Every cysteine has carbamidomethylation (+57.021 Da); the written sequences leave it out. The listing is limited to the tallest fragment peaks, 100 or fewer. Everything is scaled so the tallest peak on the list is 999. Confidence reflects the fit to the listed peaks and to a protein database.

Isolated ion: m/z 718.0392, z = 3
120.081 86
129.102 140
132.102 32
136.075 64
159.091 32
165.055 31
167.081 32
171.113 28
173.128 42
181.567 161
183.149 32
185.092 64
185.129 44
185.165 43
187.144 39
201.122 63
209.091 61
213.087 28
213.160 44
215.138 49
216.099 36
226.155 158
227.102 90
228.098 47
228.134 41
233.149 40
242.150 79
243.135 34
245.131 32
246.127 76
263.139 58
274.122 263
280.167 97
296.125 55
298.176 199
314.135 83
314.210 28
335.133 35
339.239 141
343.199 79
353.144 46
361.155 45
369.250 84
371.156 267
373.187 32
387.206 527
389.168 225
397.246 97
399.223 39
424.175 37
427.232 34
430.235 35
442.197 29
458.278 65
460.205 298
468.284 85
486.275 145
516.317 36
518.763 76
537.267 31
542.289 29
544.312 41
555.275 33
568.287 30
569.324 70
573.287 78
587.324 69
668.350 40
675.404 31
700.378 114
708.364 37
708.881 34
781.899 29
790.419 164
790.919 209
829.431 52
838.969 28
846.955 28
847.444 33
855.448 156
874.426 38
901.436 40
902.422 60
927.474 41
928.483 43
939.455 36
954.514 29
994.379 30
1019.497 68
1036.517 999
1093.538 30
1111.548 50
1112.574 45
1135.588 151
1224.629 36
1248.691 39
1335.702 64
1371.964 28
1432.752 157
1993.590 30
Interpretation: (ac)-TTSGALFPSLVPGSRGASNKY [99%]
Calculated mass: 2151.0960 Da
Precursor mass error: -0.1 ppm
Explained intensity: 46%
Backbone bonds with an ion: 9 of 20
From protein: Proteasomal ubiquitin receptor ADRM1 (ADRM1, Q16186)
Taxon: Homo sapiens
Precursor neutral mass: 2151.096 Da
Identified fragments:
imm. F	120.081
imm. Y	136.075
int. SGA	216.099
b2-H2O	227.102
int. GAL	242.150
int. PSL-H2O	280.167
int. PSL	298.176
b3-H2O	314.135
b4-H2O	371.156
b4	389.168
int. PSLV	397.246
b5-H2O	442.197
b5	460.205
y10++	518.763
b6-H2O	555.275
y11++	568.287
b6	573.287
y13++	668.350
y14-NH3++	708.364
y15-NH3++	781.899
y15++	790.419
y15++ M+1	790.919
y16++	846.955
y9	939.455
y19++	954.514
y10-NH3	1019.497
y10	1036.517
y11	1135.588
y13	1335.702
y14	1432.752

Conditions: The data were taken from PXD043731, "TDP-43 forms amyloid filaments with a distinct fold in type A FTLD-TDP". The sample analysed here came from Homo sapiens. Protein cleavage by chymotrypsin. The instrument in this experiment was Orbitrap Eclipse; ions were fragmented by HCD.